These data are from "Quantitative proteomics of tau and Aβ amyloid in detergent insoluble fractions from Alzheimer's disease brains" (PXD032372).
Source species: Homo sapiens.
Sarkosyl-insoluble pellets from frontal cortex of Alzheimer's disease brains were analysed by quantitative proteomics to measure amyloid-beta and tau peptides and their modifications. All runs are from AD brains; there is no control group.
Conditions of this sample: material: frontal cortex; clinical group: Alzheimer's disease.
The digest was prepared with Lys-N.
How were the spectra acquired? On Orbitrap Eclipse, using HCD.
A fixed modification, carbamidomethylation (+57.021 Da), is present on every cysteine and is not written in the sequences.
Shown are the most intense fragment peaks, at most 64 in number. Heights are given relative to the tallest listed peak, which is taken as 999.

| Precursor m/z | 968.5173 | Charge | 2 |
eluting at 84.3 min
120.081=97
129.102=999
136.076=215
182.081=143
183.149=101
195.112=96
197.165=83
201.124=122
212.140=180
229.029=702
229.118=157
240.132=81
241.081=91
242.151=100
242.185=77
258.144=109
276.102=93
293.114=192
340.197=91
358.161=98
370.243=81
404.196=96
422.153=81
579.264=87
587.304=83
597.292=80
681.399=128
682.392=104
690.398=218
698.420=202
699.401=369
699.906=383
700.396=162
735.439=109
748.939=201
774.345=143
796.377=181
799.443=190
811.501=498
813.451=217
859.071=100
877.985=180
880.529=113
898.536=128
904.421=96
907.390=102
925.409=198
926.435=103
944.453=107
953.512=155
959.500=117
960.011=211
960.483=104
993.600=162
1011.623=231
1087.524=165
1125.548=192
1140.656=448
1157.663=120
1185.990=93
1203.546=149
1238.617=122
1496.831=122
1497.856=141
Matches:
* KLQSQLLSIEKEVEEY	0.60
* KLQSQLLSLEKEVEEY	0.40
Identified fragments (top candidate): imm. Y = 136.076, y1 = 182.081, int LS = 201.124, int EV = 229.118, int EK-H2O = 240.132, int LQ = 242.151, b2 = 242.185, int EK = 258.144, y2-H2O = 293.114, int EVE = 358.161, b3 = 370.243, y3-H2O = 422.153, b6-NH3 = 681.399, b12-H2O++ = 690.398, b6 = 698.420, b12++ = 699.401, b12++ 13C = 699.906, b13++ = 748.939, y6 = 796.377, b7 = 811.501, b14++ = 813.451, b15++ = 877.985, b8-H2O = 880.529, b8 = 898.536, y7-H2O = 907.390, y7 = 925.409, p-H2O++ = 959.500, p-NH3++ = 960.011, b9-H2O = 993.600, b9 = 1011.623, y9 = 1125.548, b10 = 1140.656, y10 = 1238.617